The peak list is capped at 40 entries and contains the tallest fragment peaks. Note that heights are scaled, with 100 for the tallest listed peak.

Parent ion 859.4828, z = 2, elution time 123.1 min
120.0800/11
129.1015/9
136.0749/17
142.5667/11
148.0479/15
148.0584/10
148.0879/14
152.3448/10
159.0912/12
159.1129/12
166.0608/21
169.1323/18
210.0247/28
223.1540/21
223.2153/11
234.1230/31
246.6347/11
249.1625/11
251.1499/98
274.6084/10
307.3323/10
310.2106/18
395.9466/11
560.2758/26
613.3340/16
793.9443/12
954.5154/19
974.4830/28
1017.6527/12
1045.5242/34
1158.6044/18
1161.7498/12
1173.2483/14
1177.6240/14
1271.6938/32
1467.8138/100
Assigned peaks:
* 136.0749 = Imm-Y
* 223.1540 = a2
* 251.1499 = b2
* 310.2106 = int PVI
* 560.2758 = y4
* 974.4830 = y8
* 1045.5242 = y9
* 1158.6044 = y10
* 1271.6938 = y11
* 1467.8138 = y13
Peptide call: LHPVILASIVDSYER[Label:13C(6)] [probable]
PTMs: a heavy SILAC label on R15
Elemental formula: C72[13C]6H126N20O23
Monoisotopic mass: 1716.9506 Da
Error: +0.3 ppm
Bonds covered: 6 of 14
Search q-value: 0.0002
Protein match: Eukaryotic translation initiation factor 3 subunit F (EIF3F, O00303)
Position in protein: 94-108
Species: Homo sapiens
Order not shown by the fragments: L1-H2, P3-V4, S8-D11, S12-R15

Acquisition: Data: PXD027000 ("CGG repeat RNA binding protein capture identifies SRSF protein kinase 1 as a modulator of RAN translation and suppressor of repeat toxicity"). The sample was prepared from Homo sapiens. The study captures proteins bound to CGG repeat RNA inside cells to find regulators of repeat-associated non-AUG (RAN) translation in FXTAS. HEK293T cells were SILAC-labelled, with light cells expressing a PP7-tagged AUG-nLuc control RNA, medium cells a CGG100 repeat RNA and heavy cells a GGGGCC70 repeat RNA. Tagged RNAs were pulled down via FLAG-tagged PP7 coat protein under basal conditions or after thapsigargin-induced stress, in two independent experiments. Sample conditions: strain: HEK293T; material: cells; extract: FLAG pull-down of PP7-tagged RNA. Digestion: trypsin. The instrument in this experiment was Orbitrap Fusion; ions were fragmented by HCD.